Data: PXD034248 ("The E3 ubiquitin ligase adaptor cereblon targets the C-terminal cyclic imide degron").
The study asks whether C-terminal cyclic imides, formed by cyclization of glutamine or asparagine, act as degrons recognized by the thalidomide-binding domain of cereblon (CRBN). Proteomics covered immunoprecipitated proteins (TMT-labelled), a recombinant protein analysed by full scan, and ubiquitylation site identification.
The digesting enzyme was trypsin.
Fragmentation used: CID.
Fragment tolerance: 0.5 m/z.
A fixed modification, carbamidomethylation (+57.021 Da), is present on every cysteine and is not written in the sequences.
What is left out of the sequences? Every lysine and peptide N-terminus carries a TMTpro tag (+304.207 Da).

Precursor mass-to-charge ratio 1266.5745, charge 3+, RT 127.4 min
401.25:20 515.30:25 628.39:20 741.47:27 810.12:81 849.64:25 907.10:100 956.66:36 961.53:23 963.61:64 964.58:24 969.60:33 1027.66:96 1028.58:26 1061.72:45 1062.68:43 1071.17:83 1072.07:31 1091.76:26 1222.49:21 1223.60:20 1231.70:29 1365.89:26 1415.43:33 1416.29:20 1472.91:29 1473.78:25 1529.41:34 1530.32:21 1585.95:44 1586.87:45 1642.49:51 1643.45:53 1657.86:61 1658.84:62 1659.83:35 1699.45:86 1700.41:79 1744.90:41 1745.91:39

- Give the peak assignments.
  y3	401.25
y4	515.30
y5	628.39
y6	741.47
y8	969.60
y10	1231.70
y14	1657.86
y15	1744.90
b6	961.53
b8	1222.49
b12^2	849.64
b13^2	907.10
b14^2	963.61
b15^2	1027.66
b16^2	1071.17
b21^2	1365.89
b22^2	1415.43
b23^2	1472.91
b24^2	1529.41
b25^2	1585.95
b26^2	1642.49
b27^2	1699.45
b8 13C	1223.60
y14 13C	1658.84
y15 13C	1745.91

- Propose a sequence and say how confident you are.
  HDDSSDNFCEADDIQSPEAEYVDLLLNPER, probability 99%

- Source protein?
  ERO1-like protein alpha (ERO1A, Q96HE7), residues 158 to 187.

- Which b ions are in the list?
  b6, b8, b12, b13, b14, b15, b16, b21, b22, b23, b24, b25, b26 and b27.

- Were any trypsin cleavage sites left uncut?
  Missed cleavages: none.

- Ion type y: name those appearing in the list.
  y3, y4, y5, y6, y8, y10, y14 and y15.